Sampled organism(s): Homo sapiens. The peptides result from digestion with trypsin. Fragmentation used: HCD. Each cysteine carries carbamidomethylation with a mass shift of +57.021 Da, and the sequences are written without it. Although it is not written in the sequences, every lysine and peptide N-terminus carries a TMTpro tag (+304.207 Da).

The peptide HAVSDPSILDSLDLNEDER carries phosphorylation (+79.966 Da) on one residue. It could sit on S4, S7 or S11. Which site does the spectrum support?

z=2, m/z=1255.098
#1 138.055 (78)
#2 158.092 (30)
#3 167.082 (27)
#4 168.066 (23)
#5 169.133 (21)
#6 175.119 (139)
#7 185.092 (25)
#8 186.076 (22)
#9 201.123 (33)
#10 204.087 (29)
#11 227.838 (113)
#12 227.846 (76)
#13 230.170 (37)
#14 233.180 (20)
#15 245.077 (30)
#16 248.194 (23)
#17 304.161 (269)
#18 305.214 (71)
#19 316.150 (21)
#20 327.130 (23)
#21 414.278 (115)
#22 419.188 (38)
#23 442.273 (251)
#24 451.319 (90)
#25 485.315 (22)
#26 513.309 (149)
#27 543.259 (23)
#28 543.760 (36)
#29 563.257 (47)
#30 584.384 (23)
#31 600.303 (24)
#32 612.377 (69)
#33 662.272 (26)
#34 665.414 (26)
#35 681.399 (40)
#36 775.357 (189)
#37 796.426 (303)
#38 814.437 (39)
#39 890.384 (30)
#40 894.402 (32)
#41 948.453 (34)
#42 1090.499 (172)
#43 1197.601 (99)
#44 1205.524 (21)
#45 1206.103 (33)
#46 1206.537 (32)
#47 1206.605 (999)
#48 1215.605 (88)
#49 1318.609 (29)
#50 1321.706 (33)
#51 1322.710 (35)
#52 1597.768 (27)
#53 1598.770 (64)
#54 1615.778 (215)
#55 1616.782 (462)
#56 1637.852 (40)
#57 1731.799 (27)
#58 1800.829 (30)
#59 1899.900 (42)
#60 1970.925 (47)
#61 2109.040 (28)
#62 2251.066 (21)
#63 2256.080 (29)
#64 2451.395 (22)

The fragment evidence, b5 at 894.402 and y14 at 1615.778, agrees with S4 but not with S7. Take b5 at 894.402, y9 at 1090.499 and y14 at 1615.778: this evidence fits S4 and not S11. The modification is on S4: HAVS[Phospho]DPSILDSLDLNEDER.

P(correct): 99%
Fragment matches:
- 158.092: y1-NH3
- 167.082: internal PS-H2O
- 175.119: y1
- 185.092: internal PS
- 201.123: internal SI
- 245.077: internal ED
- 304.161: y2
- 305.214: whole tag
- 316.150: internal LDS
- 414.278: a1
- 419.188: y3
- 442.273: b1
- 485.315: a2
- 513.309: b2
- 584.384: a3
- 612.377: b3
- 662.272: y5
- 681.399: b4-H3PO4
- 775.357: y6
- 796.426: b5-H3PO4
- 890.384: y7
- 894.402: b5
- 1090.499: y9
- 1205.524: y10
- 1206.103: prec-H3PO4++
- 1318.609: y11
- 1321.706: b10-H3PO4
- 1322.710: b10-H3PO4 13C
- 1597.768: y14-H2O
- 1615.778: y14